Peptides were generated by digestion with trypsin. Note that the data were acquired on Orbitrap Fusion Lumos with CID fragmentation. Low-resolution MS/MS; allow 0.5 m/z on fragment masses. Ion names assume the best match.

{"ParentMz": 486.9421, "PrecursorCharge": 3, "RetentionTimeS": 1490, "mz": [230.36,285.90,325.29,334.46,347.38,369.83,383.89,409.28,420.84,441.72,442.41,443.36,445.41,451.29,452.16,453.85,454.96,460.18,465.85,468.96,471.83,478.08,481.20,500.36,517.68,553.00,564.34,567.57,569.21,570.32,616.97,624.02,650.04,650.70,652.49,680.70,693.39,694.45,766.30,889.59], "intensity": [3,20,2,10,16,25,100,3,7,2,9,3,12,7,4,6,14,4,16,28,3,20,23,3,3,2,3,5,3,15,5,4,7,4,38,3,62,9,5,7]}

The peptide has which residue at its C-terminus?
Arginine (R)

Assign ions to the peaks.
889.59 = y9, 445.41 = y9 2+, 442.41 = b1, 570.32 = b3, 285.90 = b3 2+, 334.46 = b4 2+, 369.83 = b5 2+, 453.85 = b7 2+, 443.36 = b1 iso1

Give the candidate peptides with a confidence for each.
[TMTpro]-HGAPAAPSPPPR (confident)

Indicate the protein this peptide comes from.
TBC1 domain family member 10B (TBC1D10B, Q4KMP7), residues 15 to 26.

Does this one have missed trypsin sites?
None.